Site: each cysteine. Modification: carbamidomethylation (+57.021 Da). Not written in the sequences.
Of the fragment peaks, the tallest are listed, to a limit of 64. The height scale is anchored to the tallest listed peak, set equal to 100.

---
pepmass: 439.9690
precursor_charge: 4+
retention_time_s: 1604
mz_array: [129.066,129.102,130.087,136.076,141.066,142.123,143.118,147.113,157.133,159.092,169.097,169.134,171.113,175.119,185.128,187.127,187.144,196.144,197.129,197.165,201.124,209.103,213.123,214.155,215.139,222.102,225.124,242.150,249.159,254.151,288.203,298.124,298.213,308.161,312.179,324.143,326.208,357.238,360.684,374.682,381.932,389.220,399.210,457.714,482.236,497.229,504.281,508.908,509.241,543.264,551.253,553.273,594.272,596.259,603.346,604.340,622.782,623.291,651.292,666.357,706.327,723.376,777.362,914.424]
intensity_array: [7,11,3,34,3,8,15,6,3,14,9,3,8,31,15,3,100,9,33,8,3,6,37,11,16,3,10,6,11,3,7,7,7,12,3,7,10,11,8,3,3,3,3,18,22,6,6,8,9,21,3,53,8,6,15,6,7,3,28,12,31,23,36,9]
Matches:
#1 TLQLGGSWHAYGSSHR: firm
Calculated monoisotopic mass: 1755.8441 Da
Error: +1.6 ppm
Matched intensity: 55%
Bonds covered: 11 of 15
Source protein: Signal peptide peptidase SppA, 36K type (sppA, Q1D9H3)
Location: 124-139
Organism: Myxococcus xanthus
Neutral mass: 1755.847 Da
Fragment assignments: {"175.119": "y1+", "312.179": "y2+", "399.210": "y3+", "543.264": "y5+", "706.327": "y6+", "777.362": "y7+", "914.424": "y8+", "457.714": "y8++", "594.272": "y10++", "622.782": "y11++", "651.292": "y12++", "215.139": "b2+", "197.129": "b2-H2O+", "482.236": "b9-NH3++", "187.144": "a2+", "143.118": "internal LG-CO", "171.113": "internal LG", "209.103": "internal HA", "214.155": "internal LQ-CO", "242.150": "internal LQ", "324.143": "internal WH", "136.076": "imm. Y", "159.092": "imm. W"}

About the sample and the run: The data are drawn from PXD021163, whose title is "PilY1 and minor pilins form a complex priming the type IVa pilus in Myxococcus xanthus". The sample comes from Myxococcus xanthus DK 1622. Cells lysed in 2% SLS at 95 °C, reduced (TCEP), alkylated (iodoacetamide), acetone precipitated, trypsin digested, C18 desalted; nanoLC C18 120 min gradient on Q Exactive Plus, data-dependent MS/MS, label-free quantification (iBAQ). The sample: strain: DK1622 derivative. The digesting enzyme was trypsin.